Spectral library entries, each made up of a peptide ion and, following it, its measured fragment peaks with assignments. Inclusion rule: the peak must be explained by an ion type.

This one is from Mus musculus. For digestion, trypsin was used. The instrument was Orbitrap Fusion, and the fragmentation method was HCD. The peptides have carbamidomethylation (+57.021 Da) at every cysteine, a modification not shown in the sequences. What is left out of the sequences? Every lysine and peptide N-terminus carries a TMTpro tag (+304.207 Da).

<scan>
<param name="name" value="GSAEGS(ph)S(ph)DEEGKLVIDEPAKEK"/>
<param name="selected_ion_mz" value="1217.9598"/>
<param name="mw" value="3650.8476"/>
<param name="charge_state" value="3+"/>
<Mz>1185.301 1180.757 1309.797 590.882 451.320 655.402 305.215 649.350 1424.827 1120.195 1537.908 580.364 1291.790 646.399 1636.977 1008.995 775.394 1123.047 769.461 520.306 712.918 1249.241 449.269 1057.419 1240.229 362.237</Mz>
<y>999 614 550 430 413 402 390 293 293 286 282 273 230 207 188 187 184 179 170 165 163 150 142 120 114 113</y>
<ann>"p-H3PO4(3+)" "y(5)" "y(6)" "y(5)(2+)" "y(1)" "y(6)(2+)" "cleaved tag" "b(4)" "y(7)" "y(12)(2+)" "y(8)" "y(2)" "y(6)-H2O" "y(6)-H2O(2+)" "y(9)" "b(14)-H3PO4(2+)" "b(6)-H3PO4" "b(16)-H3PO4(2+)" "y(8)(2+)" "b(3)" "y(7)(2+)" "y(14)(2+)" "b(2)" "b(8)-H3PO4" "y(14)-H2O(2+)" "b(1)"</ann>
</scan>
Conf.: 99%

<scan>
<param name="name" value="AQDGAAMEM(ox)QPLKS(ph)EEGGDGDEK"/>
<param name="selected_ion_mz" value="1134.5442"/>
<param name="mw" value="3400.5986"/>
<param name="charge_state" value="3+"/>
<Mz>619.338 752.410 1101.884 580.362 305.215 976.017 376.252 747.397 1078.516 451.320 818.434 981.477 949.477 504.310 1308.585 1289.621 870.953 1110.532 1353.615 1564.748 348.258 1563.752 998.530 924.464 676.359 867.440 719.402 1025.013</Mz>
<y>999 806 806 512 477 476 457 402 361 353 353 311 286 276 251 248 193 179 177 154 150 145 127 116 116 106 103 103</y>
<ann>"b(3)" "y(4)" "p-H3PO4(3+)" "y(2)" "cleaved tag" "y(13)-H3PO4(2+)" "b(1)" "b(5)" "b(8)" "y(1)" "b(6)" "y(7)" "b(7)" "b(2)" "y(10)-H3PO4" "b(10)-CH4SO" "y(11)-H3PO4(2+)" "y(8)" "b(10)" "b(12) iso1" "a(1)" "b(12)" "b(13)(2+)" "y(6)" "b(4)" "y(5)" "a(5)" "y(13)(2+)"</ann>
</scan>
Conf.: 99%

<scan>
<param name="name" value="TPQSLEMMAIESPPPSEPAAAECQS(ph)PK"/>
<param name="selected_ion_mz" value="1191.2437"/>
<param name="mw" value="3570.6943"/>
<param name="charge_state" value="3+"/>
<Mz>548.373 926.466 406.263 960.533 1293.649 975.456 1091.575 1222.614 878.443 508.241 718.405 1344.692 631.373 1535.777 877.939 411.188 831.493 1406.740 1604.796 1622.801 1754.878 1851.931 451.320 672.852 1443.679 1105.560 1442.666 195.113 617.396 1657.811 905.484 1176.600 1949.914 700.394 243.134 334.125 330.166</Mz>
<y>999 715 557 548 504 407 399 333 310 285 258 258 208 205 204 199 185 175 150 146 139 138 131 120 110 107 104 103 98 96 92 92 76 76 70 70 70</y>
<ann>"y(2)" "y(15)-H3PO4(2+)" "b(1)" "b(6)" "b(9)" "y(15)(2+)" "b(7)" "b(8)" "y(14)-H3PO4(2+) iso1" "internal-PPPSE" "b(4)" "y(10)-H3PO4" "b(3)" "b(11)" "y(14)-H3PO4(2+)" "internal-ESPP" "b(5)" "b(10)" "b(12)-H2O" "b(12)" "y(14)-H3PO4" "y(15)-H3PO4" "y(1)" "y(10)-H3PO4(2+)" "y(10) iso1" "y(7)-H3PO4" "y(10)" "internal-PP" "y(3)-H3PO4" "y(13)-H3PO4" "y(5)-H3PO4" "y(8)-H3PO4" "y(15)" "b(4)-H2O" "internal-LE" "internal-MMA" "internal-SLE"</ann>
</scan>
Conf.: 99%